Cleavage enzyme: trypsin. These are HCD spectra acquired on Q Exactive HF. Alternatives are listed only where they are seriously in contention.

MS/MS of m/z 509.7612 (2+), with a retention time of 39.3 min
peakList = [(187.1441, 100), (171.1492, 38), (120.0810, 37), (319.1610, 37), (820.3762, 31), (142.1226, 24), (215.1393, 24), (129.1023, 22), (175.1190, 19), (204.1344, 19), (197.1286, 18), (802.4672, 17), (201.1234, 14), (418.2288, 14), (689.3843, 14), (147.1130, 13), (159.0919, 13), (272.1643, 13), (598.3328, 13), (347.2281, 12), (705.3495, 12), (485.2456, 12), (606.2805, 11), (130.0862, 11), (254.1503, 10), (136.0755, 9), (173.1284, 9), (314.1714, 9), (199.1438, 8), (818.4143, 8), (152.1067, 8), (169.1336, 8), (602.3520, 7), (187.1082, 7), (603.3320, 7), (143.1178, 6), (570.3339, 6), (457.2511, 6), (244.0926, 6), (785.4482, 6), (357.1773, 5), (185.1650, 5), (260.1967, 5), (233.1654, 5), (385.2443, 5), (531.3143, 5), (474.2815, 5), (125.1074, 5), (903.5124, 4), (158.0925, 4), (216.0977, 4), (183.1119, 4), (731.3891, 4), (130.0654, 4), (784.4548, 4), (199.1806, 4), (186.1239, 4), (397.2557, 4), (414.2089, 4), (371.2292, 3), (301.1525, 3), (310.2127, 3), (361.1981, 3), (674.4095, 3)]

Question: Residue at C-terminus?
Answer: It is arginine (R).

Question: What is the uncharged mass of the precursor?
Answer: Take the m/z, subtract 1.00728, multiply what remains by 2, and you get 1017.508 Da.

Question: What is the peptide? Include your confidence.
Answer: {"VVDVWNMR": "fairly high, 95%"}

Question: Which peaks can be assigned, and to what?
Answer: y1-NH3 at 158.0925; W immonium at 159.0919; a2 at 171.1492; y1 at 175.1190; b2 at 199.1438; b3 at 314.1714; y4 at 606.2805; y5 at 705.3495; y6 at 820.3762

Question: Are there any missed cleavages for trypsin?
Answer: Zero missed sites.

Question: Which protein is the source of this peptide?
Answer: NADH dehydrogenase [ubiquinone] 1 beta subcomplex subunit 11, mitochondrial (Ndufb11, O09111), residues 79 to 86.